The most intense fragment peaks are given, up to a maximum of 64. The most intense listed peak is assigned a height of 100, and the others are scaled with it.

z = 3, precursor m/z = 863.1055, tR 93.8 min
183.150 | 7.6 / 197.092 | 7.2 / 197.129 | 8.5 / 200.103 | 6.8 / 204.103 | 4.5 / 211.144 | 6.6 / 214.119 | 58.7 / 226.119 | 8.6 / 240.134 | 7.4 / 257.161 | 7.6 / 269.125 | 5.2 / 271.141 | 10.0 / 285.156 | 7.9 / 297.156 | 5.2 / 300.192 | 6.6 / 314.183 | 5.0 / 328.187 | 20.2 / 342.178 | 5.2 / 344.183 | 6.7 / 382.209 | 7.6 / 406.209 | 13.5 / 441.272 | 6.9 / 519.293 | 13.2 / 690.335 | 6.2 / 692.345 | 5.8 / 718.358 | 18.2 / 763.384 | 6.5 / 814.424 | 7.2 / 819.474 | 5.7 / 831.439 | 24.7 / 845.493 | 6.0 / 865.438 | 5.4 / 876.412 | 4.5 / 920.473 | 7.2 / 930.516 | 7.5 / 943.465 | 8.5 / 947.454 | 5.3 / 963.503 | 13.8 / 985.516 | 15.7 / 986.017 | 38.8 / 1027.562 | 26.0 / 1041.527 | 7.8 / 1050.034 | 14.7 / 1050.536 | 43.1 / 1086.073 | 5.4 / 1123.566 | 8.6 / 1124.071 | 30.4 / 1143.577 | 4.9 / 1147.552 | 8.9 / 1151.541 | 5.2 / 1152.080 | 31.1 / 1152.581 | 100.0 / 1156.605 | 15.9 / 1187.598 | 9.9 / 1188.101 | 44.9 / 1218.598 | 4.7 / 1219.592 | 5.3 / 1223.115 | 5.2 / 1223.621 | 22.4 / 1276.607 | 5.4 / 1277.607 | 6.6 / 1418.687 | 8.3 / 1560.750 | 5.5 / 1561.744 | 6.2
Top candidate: AAAAGFEKGID(-h2o)RFDEPVLSMRPLD
Confidence: about even
Other contenders: AAAAGFEKGIDRFD(-h2o)EPVLSMRPLD [less likely]
The site of the modification is ambiguous.
Observed mass: 2586.295 Da
Peaks accounted for (first sequence):
| m/z | ion |
|---|---|
| 1152.581 | b12-NH3 |
| 214.119 | b3 |
| 1152.080 | y20++ |
| 1027.562 | y9 |
| 831.439 | y7 |
| 718.358 | y6 |
| 1156.605 | y10 |
| 985.516 | y17++ |
| 1050.034 | y18++ |
| 271.141 | internal AAAG |
| 1187.598 | y21++ |
| 1123.566 | y19++ |
| 197.129 | internal PV |
| 1418.687 | y12 |
| 285.156 | b4 |
| 1041.527 | y18-NH3++ |
| 183.150 | internal PL-CO |
| 257.161 | a4 |
| 930.516 | y8 |
| 200.103 | internal AAG |
| 344.183 | y3 |
| 300.192 | internal VLS |
| 211.144 | internal PL |
| 1561.744 | b15 isotope |
| 1560.750 | b15 |
| 342.178 | b5 |
| 1223.115 | y22++ |
| 314.183 | a5 |
| 1143.577 | y20-NH3++ |

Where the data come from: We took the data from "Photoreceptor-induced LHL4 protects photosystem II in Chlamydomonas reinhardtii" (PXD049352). The sample material stems from Chlamydomonas reinhardtii. Proteins were cut into peptides with trypsin. Instrument | Orbitrap Exploris 480.